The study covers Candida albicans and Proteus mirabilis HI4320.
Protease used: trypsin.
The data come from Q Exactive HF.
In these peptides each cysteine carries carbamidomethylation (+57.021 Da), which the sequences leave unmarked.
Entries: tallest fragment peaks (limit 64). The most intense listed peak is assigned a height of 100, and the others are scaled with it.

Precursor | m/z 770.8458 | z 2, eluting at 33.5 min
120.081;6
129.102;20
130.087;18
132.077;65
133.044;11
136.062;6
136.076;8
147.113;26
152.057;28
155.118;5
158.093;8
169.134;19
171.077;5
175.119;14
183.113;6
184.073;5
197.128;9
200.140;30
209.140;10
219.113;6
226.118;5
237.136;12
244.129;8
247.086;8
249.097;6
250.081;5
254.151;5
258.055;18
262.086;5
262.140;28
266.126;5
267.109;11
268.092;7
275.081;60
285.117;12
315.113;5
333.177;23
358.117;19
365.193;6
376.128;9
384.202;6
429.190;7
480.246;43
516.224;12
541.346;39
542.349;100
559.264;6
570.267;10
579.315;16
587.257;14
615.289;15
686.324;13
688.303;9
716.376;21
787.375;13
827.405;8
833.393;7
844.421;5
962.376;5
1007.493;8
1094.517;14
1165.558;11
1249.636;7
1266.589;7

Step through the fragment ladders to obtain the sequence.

The precursor ion at m/z 770.8458 carries charge 2+, so its neutral mass is 1539.677 Da.

y ions in order from the C-terminus, measured from water plus a proton (19.018):
y1 147.113: +128.095 = K
y2 262.140: +115.027 = D
y3 333.177: +71.037 = A
y4 480.246: +147.069 = F
y5 579.315: +99.069 = V
y6 716.376: +137.061 = H
y7 844.421: +128.045 = Q
y8 1007.493: +163.072 = Y
y9 1094.517: +87.024 = S
y10 1165.558: +71.041 = A
y11 1266.589: +101.031 = T
Mass difference, last y ion to MH+: 274.10 = a stretch of undetermined residues

Reading the b ions from the N-terminus, with a proton (1.007) as the start:
b2 275.081: +274.074 = perhaps C(+57.02) + N (order unknown)
b3 376.128: +101.047 = T
b ion 962.376: +586.248 = a stretch of undetermined residues

Putting the steps together: [274.074 Da]TASYQHVFADK. This is not a full sequence.

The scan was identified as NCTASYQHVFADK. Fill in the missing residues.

The gap of 274.074 is NC[Carbamidomethyl], calculated 274.074.
The whole peptide comes to 1539.678 Da, against 1539.677 measured.

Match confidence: very high, 99%
Fragment assignments:
120.08: F immonium
129.10: y1-H2O
130.09: y1-NH3
133.04: C(cam) immonium
136.08: Y immonium
147.11: y1
244.13: y2-H2O
247.09: a2
258.06: b2-NH3
262.14: y2
275.08: b2
333.18: y3
358.12: b3-H2O
365.19: int QHV
376.13: b3
384.20: int HVF
429.19: int YQH
480.25: y4
579.32: y5
716.38: y6
827.41: y7-NH3
844.42: y7
962.38: b8
1007.49: y8
1094.52: y9
1165.56: y10
1266.59: y11